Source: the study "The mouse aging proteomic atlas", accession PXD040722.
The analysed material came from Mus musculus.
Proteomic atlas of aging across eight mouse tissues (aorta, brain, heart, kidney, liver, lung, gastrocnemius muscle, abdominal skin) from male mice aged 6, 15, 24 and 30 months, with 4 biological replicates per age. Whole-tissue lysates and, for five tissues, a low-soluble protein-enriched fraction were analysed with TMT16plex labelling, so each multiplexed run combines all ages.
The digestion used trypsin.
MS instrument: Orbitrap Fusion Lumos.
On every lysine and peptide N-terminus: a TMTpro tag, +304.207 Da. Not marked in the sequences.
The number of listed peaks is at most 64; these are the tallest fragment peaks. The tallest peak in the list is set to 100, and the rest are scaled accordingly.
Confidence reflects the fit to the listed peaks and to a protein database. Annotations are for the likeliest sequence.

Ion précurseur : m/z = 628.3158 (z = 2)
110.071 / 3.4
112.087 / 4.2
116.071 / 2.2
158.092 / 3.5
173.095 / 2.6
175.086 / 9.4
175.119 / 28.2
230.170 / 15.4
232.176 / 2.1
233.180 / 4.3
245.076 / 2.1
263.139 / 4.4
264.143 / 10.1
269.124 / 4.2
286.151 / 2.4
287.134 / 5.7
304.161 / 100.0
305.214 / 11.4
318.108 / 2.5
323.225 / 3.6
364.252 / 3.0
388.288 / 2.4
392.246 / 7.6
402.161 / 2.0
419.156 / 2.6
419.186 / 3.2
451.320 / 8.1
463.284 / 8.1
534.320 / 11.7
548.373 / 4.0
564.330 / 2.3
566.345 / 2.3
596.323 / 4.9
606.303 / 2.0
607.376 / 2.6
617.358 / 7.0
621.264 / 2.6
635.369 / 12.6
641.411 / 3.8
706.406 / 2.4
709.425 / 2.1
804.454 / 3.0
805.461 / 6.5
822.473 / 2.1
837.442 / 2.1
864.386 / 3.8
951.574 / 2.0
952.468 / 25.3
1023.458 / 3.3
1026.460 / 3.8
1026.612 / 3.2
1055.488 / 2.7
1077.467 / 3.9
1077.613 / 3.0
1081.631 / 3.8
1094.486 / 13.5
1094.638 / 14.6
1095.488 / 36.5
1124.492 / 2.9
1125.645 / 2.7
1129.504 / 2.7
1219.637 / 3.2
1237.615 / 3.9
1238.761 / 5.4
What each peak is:
175.12	y1 +R
304.16	y2 +E
419.19	y3 +D
621.26	y4 +W[+15.9949]
864.39	y7 +AAT
392.25	b1 +S
463.28	b2 +A
534.32	b3 +A
635.37	b4 +T
837.44	b5 +W[+15.9949]
952.47	b6 +D
158.09	y1-NH3
286.15	y2-H2O
287.13	y2-NH3
402.16	y3-NH3
617.36	b4-H2O
364.25	a1
607.38	a4
245.08	internal-DE
318.11	internal-W[+15.9949]D
419.16	internal-TW[+15.9949]D
112.09	imm R-NH3
305.21	whole tag
Call: SAATW[+15.9949]DER
Confidence: 90%
Other contenders: none found
Precursor mass error: +0.4 ppm | Explained intensity: 54% | Cleavages seen: 7 of 7 | Protein match: Spectrin beta chain, non-erythrocytic 1 (Sptbn1, Q62261) | Observed mass: 1254.617 Da | Residues whose order the peaks leave open: none